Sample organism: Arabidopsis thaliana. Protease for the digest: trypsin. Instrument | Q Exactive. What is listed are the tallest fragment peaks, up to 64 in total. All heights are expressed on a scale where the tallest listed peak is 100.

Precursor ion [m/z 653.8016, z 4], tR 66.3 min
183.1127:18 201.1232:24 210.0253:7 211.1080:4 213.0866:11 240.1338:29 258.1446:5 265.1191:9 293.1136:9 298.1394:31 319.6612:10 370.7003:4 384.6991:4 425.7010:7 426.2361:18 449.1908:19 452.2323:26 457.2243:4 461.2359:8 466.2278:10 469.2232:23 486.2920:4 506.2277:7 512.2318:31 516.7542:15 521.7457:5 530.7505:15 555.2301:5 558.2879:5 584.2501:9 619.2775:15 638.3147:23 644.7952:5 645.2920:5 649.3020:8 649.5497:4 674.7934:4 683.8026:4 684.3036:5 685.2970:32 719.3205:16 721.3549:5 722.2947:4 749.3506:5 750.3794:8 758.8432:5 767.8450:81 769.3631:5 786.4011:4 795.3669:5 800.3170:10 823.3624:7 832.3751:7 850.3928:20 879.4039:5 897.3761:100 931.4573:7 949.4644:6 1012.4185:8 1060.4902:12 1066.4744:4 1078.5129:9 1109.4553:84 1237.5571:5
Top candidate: EVKKDGEYEPAEKPDPDTDYMR - 99%
Modifications: none; Precursor error: +0.9 ppm
Assigned peaks:
183.1127 18 n/a
201.1232 24 a2
210.0253 7 n/a
211.1080 4 b2-H2O
213.0866 11 int(PD)
240.1338 29 int(EK-H2O)
258.1446 5 int(EK)
265.1191 9 int(EY-CO)
293.1136 9 int(EY)
298.1394 31 int(EPA)
319.6612 10 n/a
370.7003 4 n/a
384.6991 4 b7-H2O^2
425.7010 7 n/a
426.2361 18 int(PAEK)
449.1908 19 y7^2
452.2323 26 n/a
457.2243 4 n/a
461.2359 8 n/a
466.2278 10 b8-H2O^2
469.2232 23 y3
486.2920 4 n/a
506.2277 7 n/a
512.2318 31 y13^3
516.7542 15 n/a
521.7457 5 n/a
530.7505 15 b9-H2O^2
555.2301 5 y9^2
558.2879 5 n/a
584.2501 9 y4
619.2775 15 y10^2
638.3147 23 int(PAEKPD)
644.7952 5 n/a
645.2920 5 n/a
649.3020 8 p-H2O^4
649.5497 4 p-NH3^4
674.7934 4 y11-H2O^2
683.8026 4 y11^2
684.3036 5 y11^2 iso1
685.2970 32 y5
719.3205 16 y12^2
721.3549 5 n/a
722.2947 4 n/a
749.3506 5 n/a
750.3794 8 n/a
758.8432 5 y13-H2O^2
767.8450 81 y13^2
769.3631 5 b7-NH3
786.4011 4 b7
795.3669 5 y20^3
800.3170 10 y6
823.3624 7 y14-H2O^2
832.3751 7 y14^2
850.3928 20 n/a
879.4039 5 n/a
897.3761 100 y7
931.4573 7 b8-H2O
949.4644 6 b8
1012.4185 8 y8
1060.4902 12 b9-H2O
1066.4744 4 n/a
1078.5129 9 b9
1109.4553 84 y9
1237.5571 5 y10